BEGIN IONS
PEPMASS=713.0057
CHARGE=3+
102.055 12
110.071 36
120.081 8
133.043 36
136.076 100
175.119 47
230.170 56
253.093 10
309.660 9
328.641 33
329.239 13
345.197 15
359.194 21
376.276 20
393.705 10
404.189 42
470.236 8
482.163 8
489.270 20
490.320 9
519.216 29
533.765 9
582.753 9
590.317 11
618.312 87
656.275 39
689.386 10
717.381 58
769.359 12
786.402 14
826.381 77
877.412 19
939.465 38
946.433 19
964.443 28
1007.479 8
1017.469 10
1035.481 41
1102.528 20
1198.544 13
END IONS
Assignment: [+229.1629]-VC[+57.0215]EVC[+57.0215]SAYLGLHDNDR
Match confidence: 0.99
Monoisotopic mass: 2135.9931 Da
Matched intensity: 88%
Backbone bonds with an ion: 14 of 15
Measured neutral mass: 2135.995 Da
Explained peaks: imm E (102.06); imm H (110.07); imm C(cam) (133.04); imm Y (136.08); y1 (175.12); tag ion (230.17); HD internal (253.09); y5^2 (328.64); b1 (329.24); y3 (404.19); y8^2 (470.24); HDND internal (482.16); b2 (489.27); y4 (519.22); a3 (590.32); b3 (618.31); y5 (656.28); a4 (689.39); b4 (717.38); y6 (769.36); y7 (826.38); b5 (877.41); y8 (939.47); b6-H2O (946.43); b6 (964.44); b7-H2O (1017.47); b7 (1035.48); y9 (1102.53); b8 (1198.54)

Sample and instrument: The sample originates from Rattus norvegicus. Sample details: strain: INS-1E; material: cell lysate; medium: Krebs-Ringer bicarbonate HEPES buffer; extract: TiO2 phosphopeptide-enriched; multiplexed conditions: high glucose 16.7 mM and low glucose 2.5 mM at 5, 30 and 60 min. Protease for the digest: trypsin. Acquisition instrument: LTQ Orbitrap Elite.